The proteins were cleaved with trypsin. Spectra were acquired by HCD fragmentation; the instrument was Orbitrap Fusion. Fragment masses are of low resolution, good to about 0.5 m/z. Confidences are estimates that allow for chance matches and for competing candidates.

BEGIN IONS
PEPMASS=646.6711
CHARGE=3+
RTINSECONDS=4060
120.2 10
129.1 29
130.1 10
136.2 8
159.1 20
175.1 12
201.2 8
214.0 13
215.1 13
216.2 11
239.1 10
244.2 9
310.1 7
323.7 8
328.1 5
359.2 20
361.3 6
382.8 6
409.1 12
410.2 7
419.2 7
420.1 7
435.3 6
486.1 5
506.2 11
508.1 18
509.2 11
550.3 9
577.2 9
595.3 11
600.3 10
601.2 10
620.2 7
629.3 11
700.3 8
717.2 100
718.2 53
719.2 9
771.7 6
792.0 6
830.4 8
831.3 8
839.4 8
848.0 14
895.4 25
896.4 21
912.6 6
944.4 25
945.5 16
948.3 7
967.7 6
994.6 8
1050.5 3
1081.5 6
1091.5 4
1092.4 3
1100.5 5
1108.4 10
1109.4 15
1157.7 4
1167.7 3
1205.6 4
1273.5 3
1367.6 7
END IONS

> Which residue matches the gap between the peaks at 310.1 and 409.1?
A difference of 99.0 is observed; it matches valine (V), residue mass 99.1.

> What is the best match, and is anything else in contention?
HTAVVSWGGVNIPNSPFR, 0.99

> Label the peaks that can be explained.
175.1	y1 +R
419.2	y3 +PF
506.2	y4 +S
620.2	y5 +N
717.2	y6 +P
359.2	y6^2
830.4	y7 +I
944.4	y8 +N
1100.5	y10 +GV
239.1	b2 +HT
120.2	b2^2
310.1	b3 +A
409.1	b4 +V
508.1	b5 +V
595.3	b6 +S
895.4	b9 +WGG
994.6	b10 +V
1108.4	b11 +N
700.3	y6-NH3
577.2	b6-H2O
159.1	immonium W
718.2	y6 M+1
945.5	y8 M+1

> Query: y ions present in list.
y1, y3, y4, y5, y6, y7, y8 and y10.

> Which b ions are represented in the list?
b2, b3, b4, b5, b6, b9, b10 and b11.

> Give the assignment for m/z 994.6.
At m/z 994.6: b10, corresponding to the first 10 residues (HTAVVSWGGV), charge 1+.

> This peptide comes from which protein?
Filamin-A isoform X1 (LOC108699999, A0A8J1LP05), residues 742 to 759 (shared; other genes: 2).